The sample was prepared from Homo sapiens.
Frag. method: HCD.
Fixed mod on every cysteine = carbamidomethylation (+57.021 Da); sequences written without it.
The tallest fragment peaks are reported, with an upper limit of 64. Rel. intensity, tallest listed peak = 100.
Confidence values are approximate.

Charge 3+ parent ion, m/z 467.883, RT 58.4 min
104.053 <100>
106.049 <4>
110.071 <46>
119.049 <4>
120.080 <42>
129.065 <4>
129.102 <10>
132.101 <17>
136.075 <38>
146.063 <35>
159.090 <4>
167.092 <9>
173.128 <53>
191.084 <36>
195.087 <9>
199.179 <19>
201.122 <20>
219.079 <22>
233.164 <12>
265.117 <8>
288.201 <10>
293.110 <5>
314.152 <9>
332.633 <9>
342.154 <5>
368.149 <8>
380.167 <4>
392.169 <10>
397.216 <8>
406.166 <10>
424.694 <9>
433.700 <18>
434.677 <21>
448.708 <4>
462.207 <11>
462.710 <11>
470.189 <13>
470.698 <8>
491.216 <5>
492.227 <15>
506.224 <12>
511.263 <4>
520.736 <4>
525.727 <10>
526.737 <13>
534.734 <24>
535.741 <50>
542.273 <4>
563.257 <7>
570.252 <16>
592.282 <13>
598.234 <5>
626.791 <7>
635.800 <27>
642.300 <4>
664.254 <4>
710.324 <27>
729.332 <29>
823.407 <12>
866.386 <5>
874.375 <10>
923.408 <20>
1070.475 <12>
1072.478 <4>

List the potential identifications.
MSIFGHSMGGHGAL
Posterior probability: 0.99
Other possibilities: none

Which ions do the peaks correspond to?
m/z 104.053: Imm-M
m/z 173.128: internal-SI-CO
m/z 535.741: y11++
m/z 110.071: Imm-H
m/z 120.080: Imm-F
m/z 191.084: a2+
m/z 729.332: y8+
m/z 635.800: y13++
m/z 219.079: b2+
m/z 923.408: y10+
m/z 201.122: internal-SI
m/z 433.700: y9++
m/z 132.101: y1+
m/z 592.282: y12++
m/z 526.737: y11-H2O++
m/z 1070.475: y11+
m/z 462.710: y10++ isotope
m/z 462.207: y10++
m/z 167.092: internal-GH-CO
m/z 424.694: y9-H2O++
m/z 314.152: b3-H2O+
m/z 195.087: internal-GH
m/z 397.216: y4+
m/z 626.791: y13-H2O++
m/z 342.154: internal-FGH
m/z 866.386: y9+
m/z 511.263: y6+
m/z 642.300: y7+
m/z 129.065: internal-GA

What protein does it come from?
S-formylglutathione hydrolase (ESD, P10768), residues 143 to 156.

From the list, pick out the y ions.
y1, y4, y6, y7, y8, y9, y10, y11, y12 and y13.

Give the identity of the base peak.
Peak m/z 104.053 -> Imm-M: the immonium ion of methionine.

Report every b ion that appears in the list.
b2.